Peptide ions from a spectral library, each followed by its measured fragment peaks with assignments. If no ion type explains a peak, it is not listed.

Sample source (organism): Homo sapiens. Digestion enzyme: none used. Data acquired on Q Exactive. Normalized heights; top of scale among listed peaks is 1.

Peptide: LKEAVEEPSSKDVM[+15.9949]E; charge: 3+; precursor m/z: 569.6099
102.056 (I=0.514) (imm E)
130.050 (I=0.204) (y1-H2O)
148.061 (I=0.458) (y1)
231.097 (I=0.133) (y2-CH4SO)
242.185 (I=0.155) (b2)
295.093 (I=0.124) (y2)
300.156 (I=0.133) (int. EAV)
371.227 (I=0.074) (b3)
445.701 (I=0.079) (y8-H2O++)
541.335 (I=0.079) (b5)
614.312 (I=0.180) (int. PSSKDV)
670.378 (I=0.176) (b6)
698.344 (I=0.096) (b13-NH3++)
724.317 (I=0.152) (y6)
799.412 (I=0.256) (b7)
811.351 (I=0.310) (y7)
844.406 (I=0.237) (y8-CH4SO)
908.401 (I=1.000) (y8)
1313.663 (I=0.356) (b12)
Confidence in the match: firm